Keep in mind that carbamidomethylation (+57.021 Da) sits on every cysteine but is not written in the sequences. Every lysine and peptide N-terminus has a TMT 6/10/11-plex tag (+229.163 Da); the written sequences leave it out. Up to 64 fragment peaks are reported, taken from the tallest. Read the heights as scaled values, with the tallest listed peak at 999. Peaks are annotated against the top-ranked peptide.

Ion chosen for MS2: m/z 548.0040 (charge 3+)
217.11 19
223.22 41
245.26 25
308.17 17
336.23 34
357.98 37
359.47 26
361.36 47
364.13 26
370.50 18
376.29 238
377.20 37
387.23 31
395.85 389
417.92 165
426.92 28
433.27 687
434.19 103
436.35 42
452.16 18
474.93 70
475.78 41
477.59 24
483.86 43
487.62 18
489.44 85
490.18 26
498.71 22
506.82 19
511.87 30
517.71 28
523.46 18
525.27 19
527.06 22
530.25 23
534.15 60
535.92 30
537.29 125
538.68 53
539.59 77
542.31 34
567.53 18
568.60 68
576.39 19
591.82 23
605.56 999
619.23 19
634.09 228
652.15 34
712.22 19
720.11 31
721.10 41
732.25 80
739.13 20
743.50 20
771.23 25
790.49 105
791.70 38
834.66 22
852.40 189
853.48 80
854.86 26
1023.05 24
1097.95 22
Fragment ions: 376.29: y1 +K; 433.27: y2 +G; 790.49: y5 +PFL; 395.85: y5++; 852.40: b6; 426.92: b6++; 605.56: b9++ +PFL; 634.09: b10++ +G; 417.92: b6-H2O++; 377.20: y1 isotope; 434.19: y2 isotope; 853.48: b6 isotope
Call: EPPVSLPFLGK
Assignment confidence: confident
Runners-up: none in contention
PTMs: only the fixed ones
Chemical formula: C73[13C]8H130N14[15N]2O19
Explained intensity: 64%
Bonds covered: 3 of 10
Protein: GPI ethanolamine phosphate transferase 3, catalytic subunit (PIGO, Q8TEQ8)
Residues: 93-103
Taxon: Homo sapiens
Measured neutral mass: 1640.990 Da

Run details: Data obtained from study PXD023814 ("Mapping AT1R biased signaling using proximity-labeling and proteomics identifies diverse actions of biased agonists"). The material is from Homo sapiens. Experimental condition: material: cells (streptavidin-enriched proximity-labeled proteins); genotype: doxycycline-inducible AT1R-APEX overexpression; extract: biotin-streptavidin enrichment; method: TMT multiplexed labeling, Orbitrap. Proteolysis was carried out with trypsin. Ion dissociation was performed by CID. The fragment scans are low resolution (about ±0.5 m/z).